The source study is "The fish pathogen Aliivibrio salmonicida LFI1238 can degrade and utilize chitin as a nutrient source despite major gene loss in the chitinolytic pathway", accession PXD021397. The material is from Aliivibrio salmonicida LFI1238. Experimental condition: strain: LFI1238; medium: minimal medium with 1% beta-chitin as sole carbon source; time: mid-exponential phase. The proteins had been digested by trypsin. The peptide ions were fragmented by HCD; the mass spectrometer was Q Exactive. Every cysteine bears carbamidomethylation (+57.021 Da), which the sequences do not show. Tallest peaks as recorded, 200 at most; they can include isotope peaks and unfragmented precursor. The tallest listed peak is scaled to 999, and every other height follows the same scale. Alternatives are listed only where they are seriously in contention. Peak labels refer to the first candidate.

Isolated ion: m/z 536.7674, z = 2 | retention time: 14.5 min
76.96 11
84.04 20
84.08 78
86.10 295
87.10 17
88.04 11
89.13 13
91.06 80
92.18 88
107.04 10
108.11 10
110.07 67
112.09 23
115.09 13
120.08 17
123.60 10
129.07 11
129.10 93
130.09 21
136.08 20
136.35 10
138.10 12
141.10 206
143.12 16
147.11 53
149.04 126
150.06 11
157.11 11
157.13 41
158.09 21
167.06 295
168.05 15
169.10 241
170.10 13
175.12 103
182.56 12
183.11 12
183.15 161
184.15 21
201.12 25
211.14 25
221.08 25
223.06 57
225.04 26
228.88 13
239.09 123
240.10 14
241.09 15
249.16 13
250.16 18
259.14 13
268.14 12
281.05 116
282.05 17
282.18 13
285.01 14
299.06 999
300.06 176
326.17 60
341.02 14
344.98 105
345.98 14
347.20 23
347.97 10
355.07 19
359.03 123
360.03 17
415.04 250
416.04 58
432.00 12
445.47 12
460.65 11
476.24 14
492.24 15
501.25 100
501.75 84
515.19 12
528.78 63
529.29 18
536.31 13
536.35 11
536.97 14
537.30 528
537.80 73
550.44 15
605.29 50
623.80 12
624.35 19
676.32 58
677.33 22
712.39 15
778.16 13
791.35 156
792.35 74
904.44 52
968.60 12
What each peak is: immonium E-H2O (84.04), immonium L/I (86.10), immonium L/I isotope (87.10), immonium D (88.04), immonium R-NH3 (112.09), a2 (141.10), y1-H2O (157.11), y1-NH3 (158.09), b2 (169.10), b2 isotope (170.10), y1 (175.12), y2-NH3 (259.14), b3 (282.18), int PID (326.17), y3 (347.20), y4 (476.24), y9-H2O^2 (492.24), y9^2 (501.25), y9^2 isotope (501.75), y5 (605.29), y6 (676.32), y6 isotope (677.33), y7 (791.35), y7 isotope (792.35), y8 (904.44)
Putative peptide: APIDAEEATR (confidence 99%)
Formula: C44H73N13O18; Calculated monoisotopic mass: 1071.5197 Da; Precursor mass error: +0.6 ppm; Explained intensity: 27%; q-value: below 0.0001; Measured neutral mass: 1071.520 Da